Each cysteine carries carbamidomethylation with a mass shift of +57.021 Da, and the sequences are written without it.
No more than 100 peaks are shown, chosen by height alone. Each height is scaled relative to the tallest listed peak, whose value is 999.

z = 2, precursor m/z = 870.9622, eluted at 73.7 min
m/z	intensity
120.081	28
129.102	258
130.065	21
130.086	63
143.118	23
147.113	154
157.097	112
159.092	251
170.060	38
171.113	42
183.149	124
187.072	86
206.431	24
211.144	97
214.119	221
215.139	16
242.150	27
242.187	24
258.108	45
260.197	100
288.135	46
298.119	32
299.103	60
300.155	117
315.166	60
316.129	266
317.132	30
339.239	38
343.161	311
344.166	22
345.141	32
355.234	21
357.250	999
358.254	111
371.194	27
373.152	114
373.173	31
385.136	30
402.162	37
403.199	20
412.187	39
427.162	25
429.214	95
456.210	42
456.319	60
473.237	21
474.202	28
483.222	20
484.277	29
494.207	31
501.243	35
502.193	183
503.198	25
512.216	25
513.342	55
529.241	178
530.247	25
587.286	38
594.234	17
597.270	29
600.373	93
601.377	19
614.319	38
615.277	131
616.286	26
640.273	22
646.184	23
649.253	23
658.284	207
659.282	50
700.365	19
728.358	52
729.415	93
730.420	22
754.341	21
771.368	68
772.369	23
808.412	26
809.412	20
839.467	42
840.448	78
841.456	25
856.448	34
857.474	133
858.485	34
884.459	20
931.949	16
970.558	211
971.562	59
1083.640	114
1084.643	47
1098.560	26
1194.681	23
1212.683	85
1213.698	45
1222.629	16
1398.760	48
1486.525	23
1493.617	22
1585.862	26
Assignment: [+43.0058]-IGEWELIQESGVPLK (0.99)
Calculated mass: 1739.9094 Da
Mass error: +0.3 ppm
Explained intensity: 82%
Backbone bonds with an ion: 14 of 14
From protein: Ubiquitin carboxyl-terminal hydrolase 5 (USP5, P45974)
Location: 304-318
Protein's organism: Homo sapiens
Stretches of unproven order: none
Peaks accounted for:
357.25,y3
343.16,b3
316.13,internal EW
129.10,a1
159.09,immonium W
214.12,b2
970.56,y9
658.28,b5
502.19,internal GEWE
529.24,b4
147.11,y1
857.47,y8
183.15,internal PL-CO
373.15,internal GEW
1083.64,y10
157.10,b1
358.25,y3 13C
260.20,y2
211.14,internal PL
429.21,internal WEL
600.37,y6
729.42,y7
187.07,internal GE
1212.68,y11
840.45,y8-NH3
771.37,b6
130.09,y1-NH3
315.17,a3
456.32,y4
971.56,y9 13C
513.34,y5
659.28,b5 13C
1398.76,y12
1084.64,y10 13C
288.14,internal EW-CO
258.11,internal QE
839.47,y8-H2O
339.24,y3-H2O
402.16,internal QESG
501.24,a4
858.49,y8 13C
298.12,internal EW-H2O
345.14,internal QES
373.17,internal ESGV
317.13,internal EW 13C
484.28,internal ELIQ
242.15,internal IQ
371.19,internal IQE
530.25,b4 13C
503.20,internal GEWE 13C
841.46,y8-NH3 13C
242.19,y2-H2O
1194.68,y11-H2O
772.37,b6 13C
344.17,b3 13C
640.27,b5-H2O
730.42,y7 13C
355.23,internal LIQ
884.46,b7
601.38,y6 13C

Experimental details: The sample comes from Homo sapiens. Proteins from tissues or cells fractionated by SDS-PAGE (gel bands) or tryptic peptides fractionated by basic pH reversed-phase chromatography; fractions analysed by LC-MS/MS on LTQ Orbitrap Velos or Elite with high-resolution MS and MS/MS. Experimental condition: clinical group: histologically normal; time: adult; material: monocytes; extract: basic reversed-phase peptide fractionation; method: basic reversed-phase fractionation, LTQ Orbitrap Elite; fraction: 15. Cleavage enzyme: trypsin. Peptides were fragmented with HCD.